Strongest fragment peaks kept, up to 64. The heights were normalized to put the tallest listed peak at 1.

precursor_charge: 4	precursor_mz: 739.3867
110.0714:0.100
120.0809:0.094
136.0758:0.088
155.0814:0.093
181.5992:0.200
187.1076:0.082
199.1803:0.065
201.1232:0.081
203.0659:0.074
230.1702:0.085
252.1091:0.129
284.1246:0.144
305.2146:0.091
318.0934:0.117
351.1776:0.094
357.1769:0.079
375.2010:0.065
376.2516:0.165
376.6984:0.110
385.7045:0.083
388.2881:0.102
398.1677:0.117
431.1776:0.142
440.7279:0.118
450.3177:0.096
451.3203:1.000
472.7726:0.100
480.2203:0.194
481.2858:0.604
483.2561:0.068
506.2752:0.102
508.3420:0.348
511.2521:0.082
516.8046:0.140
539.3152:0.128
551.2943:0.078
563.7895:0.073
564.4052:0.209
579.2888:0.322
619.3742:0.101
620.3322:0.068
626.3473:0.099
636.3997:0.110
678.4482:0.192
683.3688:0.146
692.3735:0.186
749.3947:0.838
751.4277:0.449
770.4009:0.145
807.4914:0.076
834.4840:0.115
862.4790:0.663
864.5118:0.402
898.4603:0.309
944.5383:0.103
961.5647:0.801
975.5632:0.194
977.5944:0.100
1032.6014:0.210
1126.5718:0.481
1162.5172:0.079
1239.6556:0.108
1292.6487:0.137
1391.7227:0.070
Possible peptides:
  HNVEVLGILSDDVETDSVAPGENLK(+304.21) | 0.99
Bond coverage: 17 of 24
Organism: Mus musculus
Neutral mass: 2953.518 Da
Annotated peaks:
110.0714:0.100 [imm. H]
120.0809:0.094 [?]
136.0758:0.088 [?]
155.0814:0.093 [int. PG]
181.5992:0.200 [?]
187.1076:0.082 [int. SV]
199.1803:0.065 [?]
201.1232:0.081 [int. LS]
203.0659:0.074 [int. SD]
230.1702:0.085 [?]
252.1091:0.129 [b2]
284.1246:0.144 [int. PGE]
305.2146:0.091 [whole tag]
318.0934:0.117 [int. SDD]
351.1776:0.094 [b3]
357.1769:0.079 [int. ENL]
375.2010:0.065 [b7^2]
376.2516:0.165 [?]
376.6984:0.110 [?]
385.7045:0.083 [?]
388.2881:0.102 [?]
398.1677:0.117 [int. PGEN]
431.1776:0.142 [int. LSDD]
440.7279:0.118 [?]
450.3177:0.096 [?]
451.3203:1.000 [y1]
472.7726:0.100 [y6-NH3^2]
480.2203:0.194 [b4]
481.2858:0.604 [y6^2]
483.2561:0.068 [?]
506.2752:0.102 [?]
508.3420:0.348 [?]
511.2521:0.082 [int. PGENL]
516.8046:0.140 [y7^2]
539.3152:0.128 [?]
551.2943:0.078 [a5]
563.7895:0.073 [?]
564.4052:0.209 [y2]
579.2888:0.322 [b5]
619.3742:0.101 [?]
620.3322:0.068 [?]
626.3473:0.099 [?]
636.3997:0.110 [?]
678.4482:0.192 [y3]
683.3688:0.146 [?]
692.3735:0.186 [b6]
749.3947:0.838 [b7]
751.4277:0.449 [?]
770.4009:0.145 [?]
807.4914:0.076 [y4]
834.4840:0.115 [a8]
862.4790:0.663 [b8]
864.5118:0.402 [y5]
898.4603:0.309 [?]
944.5383:0.103 [y6-NH3]
961.5647:0.801 [y6]
975.5632:0.194 [b9]
977.5944:0.100 [?]
1032.6014:0.210 [y7]
1126.5718:0.481 [?]
1162.5172:0.079 [?]
1239.6556:0.108 [?]
1292.6487:0.137 [b12]
1391.7227:0.070 [b13]

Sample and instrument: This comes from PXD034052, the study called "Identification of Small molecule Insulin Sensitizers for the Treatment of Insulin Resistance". The sample was obtained from Mus musculus. Sample conditions: multiplex: pooled TMTpro-16plex channels of mixed experimental conditions. Digestion of the proteins employed trypsin. Precursors were fragmented using HCD; instrument: Orbitrap Eclipse.